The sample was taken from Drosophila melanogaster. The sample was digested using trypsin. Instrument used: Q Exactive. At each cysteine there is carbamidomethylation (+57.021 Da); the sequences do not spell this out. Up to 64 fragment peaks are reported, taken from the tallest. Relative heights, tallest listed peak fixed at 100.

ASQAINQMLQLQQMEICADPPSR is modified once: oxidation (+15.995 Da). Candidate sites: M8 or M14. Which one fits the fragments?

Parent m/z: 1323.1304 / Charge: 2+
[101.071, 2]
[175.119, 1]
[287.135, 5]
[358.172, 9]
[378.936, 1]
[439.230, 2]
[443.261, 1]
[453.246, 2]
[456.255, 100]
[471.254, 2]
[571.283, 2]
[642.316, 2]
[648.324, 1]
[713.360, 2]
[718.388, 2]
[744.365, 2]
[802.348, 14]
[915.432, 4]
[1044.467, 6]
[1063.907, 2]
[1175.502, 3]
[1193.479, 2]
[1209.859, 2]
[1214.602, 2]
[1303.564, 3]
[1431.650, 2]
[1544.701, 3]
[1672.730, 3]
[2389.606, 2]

Judged by y10 at 1175.502, y11 at 1303.564 and y13 at 1544.701, the fit is to M8 and not to M14. The site is M8, that is, ASQAINQM(+15.99)LQLQQMEICADPPSR.

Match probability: 99%
Peak identities: y1 = 175.119; y4 = 456.255; y5 = 571.283; y6 = 642.316; y7 = 802.348; y8 = 915.432; y9 = 1044.467; y10 = 1175.502; y11 = 1303.564; y12 = 1431.650; y13 = 1544.701; b3 = 287.135; b4 = 358.172; b5 = 471.254; b7 = 713.360; b11 = 1214.602; y4-17 = 439.230; b5-18 = 453.246; a5 = 443.261; imm. Q = 101.071